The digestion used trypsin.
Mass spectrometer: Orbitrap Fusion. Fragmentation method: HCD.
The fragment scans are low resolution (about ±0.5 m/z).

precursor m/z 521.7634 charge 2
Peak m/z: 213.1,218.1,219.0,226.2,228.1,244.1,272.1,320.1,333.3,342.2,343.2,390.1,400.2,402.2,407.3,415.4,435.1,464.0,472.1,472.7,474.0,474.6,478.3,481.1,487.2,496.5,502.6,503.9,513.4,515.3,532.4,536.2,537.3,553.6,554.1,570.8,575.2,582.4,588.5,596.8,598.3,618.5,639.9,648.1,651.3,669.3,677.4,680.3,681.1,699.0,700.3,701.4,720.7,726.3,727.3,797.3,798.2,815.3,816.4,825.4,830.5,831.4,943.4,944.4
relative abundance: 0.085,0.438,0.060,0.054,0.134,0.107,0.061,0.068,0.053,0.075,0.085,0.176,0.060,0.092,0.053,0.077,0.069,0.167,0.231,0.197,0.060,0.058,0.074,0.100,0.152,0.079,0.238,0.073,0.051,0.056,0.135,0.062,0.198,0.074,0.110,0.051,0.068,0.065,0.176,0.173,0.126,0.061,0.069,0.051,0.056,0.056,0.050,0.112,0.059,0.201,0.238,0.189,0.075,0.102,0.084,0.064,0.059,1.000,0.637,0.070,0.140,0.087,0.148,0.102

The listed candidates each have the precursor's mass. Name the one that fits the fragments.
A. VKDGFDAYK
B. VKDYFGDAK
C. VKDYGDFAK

B = VKDYFGDAK.

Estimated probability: 99%
Fragment ions:
- y(2), 218.1
- b(2), 228.1
- y(3), 333.3
- b(3), 343.2
- y(4), 390.1
- y(8)++, 472.1
- a(4), 478.3
- y(5), 537.3
- y(6), 700.3
- y(7), 815.3
- y(7) M+1, 816.4
- b(7), 825.4
- y(8), 943.4
- y(8) M+1, 944.4